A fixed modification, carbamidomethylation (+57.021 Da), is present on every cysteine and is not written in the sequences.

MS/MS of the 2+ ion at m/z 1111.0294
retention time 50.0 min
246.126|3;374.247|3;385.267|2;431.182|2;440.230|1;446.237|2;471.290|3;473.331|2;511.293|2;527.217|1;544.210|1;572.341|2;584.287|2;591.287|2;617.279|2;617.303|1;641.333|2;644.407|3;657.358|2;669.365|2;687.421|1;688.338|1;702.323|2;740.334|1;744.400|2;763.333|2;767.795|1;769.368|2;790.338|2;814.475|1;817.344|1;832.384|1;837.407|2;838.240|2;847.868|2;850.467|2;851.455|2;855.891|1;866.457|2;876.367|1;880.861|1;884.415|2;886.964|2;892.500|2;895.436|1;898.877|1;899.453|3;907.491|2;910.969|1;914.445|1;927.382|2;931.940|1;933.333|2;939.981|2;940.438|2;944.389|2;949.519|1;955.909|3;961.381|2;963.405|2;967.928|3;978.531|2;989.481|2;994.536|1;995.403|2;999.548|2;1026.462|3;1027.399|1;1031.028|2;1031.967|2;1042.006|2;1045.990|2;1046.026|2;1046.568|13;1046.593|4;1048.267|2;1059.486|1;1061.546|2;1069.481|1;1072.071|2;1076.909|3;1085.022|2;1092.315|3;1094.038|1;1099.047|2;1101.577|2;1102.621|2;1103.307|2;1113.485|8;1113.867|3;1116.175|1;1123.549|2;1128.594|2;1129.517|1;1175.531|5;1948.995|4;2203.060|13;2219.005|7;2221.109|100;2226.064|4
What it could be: no reliable match
Measured neutral mass: 2220.044 Da

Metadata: Sample origin: Arabidopsis thaliana. The study seeks proteins that interact with the kinase BSK1 in Arabidopsis. Sample details: material: seedlings; time: 10 days; extract: anti-GFP immunoprecipitation. Digest: trypsin. Precursors were fragmented using CID; instrument: timsTOF Pro.